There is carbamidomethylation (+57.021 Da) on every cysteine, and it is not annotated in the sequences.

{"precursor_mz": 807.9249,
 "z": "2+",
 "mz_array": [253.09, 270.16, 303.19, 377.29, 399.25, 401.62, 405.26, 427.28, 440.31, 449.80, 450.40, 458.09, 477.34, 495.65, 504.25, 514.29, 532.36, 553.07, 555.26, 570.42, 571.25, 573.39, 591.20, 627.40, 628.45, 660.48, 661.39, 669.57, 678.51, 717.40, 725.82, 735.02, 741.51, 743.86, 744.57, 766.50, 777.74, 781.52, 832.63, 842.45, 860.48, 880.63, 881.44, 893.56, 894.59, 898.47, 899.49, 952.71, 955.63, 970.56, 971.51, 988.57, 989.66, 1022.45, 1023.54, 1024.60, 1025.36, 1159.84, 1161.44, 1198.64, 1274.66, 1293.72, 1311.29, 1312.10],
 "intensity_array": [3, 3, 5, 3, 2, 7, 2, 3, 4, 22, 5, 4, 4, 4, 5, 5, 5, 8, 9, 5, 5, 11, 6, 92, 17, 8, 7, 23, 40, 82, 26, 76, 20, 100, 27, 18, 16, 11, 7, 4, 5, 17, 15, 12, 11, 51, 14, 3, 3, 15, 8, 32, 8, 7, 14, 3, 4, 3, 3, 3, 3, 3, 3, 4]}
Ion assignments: y5 = 573.39 | y6 = 660.48 | y7 = 717.40 | y9 = 988.57 | b2 = 270.16 | b3 = 399.25 | b5 = 627.40 | b7 = 898.47 | b7^2 = 449.80 | b8 = 955.63 | b12^2 = 678.51 | b13^2 = 735.02 | y5-H2O = 555.26 | y9-H2O = 970.56 | b2-NH3 = 253.09 | b6-NH3 = 766.50 | b7-H2O = 880.63 | b5 M+1 = 628.45 | b7 M+1 = 899.49 | y9 M+1 = 989.66
Match: LRELDRN(deam)GSPSEIK
Confidence: 99%
PTMs: deamidation on N7
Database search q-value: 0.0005
Source protein: Repressor Rok (rok, O34857)
Protein's organism: Bacillus subtilis
Neutral mass: 1613.835 Da
Residues the ladder does not order: L1-R2, L4-D5, R6-N7, P10-E12

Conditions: Taxonomy: Bacillus subtilis subsp. subtilis str. 168. The digestion used trypsin. The spectra were recorded on Q Exactive Plus. Low-resolution MS/MS; allow 0.5 m/z on fragment masses.